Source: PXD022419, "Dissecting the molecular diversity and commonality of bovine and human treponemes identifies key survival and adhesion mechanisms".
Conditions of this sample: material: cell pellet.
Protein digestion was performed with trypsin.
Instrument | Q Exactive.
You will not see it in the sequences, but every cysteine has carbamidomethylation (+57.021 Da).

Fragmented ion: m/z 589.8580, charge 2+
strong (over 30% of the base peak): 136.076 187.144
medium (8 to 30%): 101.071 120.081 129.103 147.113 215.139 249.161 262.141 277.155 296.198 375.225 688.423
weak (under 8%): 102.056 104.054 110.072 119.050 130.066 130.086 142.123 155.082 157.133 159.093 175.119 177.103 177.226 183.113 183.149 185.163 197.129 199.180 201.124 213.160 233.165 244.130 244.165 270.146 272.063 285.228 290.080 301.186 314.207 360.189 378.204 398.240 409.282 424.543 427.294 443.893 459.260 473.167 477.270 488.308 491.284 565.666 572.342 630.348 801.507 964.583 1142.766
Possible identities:
1) TLYIVTLIDK (0.99)
Modifications: none
Formula: C56H95N11O16
Calculated mass: 1177.6958 Da
Share of listed intensity explained: 75%
Bonds covered: 7 of 9
Annotation:
y1: 147.113
y2: 262.141
y3: 375.225
y4: 488.308
y6: 688.423
y7: 801.507
y8: 964.583
b2: 215.139
b3: 378.204
b4: 491.284
y1-H2O: 129.103
y1-NH3: 130.086
y2-H2O: 244.130
b2-H2O: 197.129
b3-H2O: 360.189
b5-H2O: 572.342
a2: 187.144
internal VT-H2O: 183.113
internal IV-CO: 185.163
internal VT: 201.124
internal IV: 213.160
internal LY-CO: 249.161
internal LY: 277.155
internal IVT-H2O: 296.198
internal IVT: 314.207
internal IVTL: 427.294
internal YIVT: 477.270
imm. Y: 136.076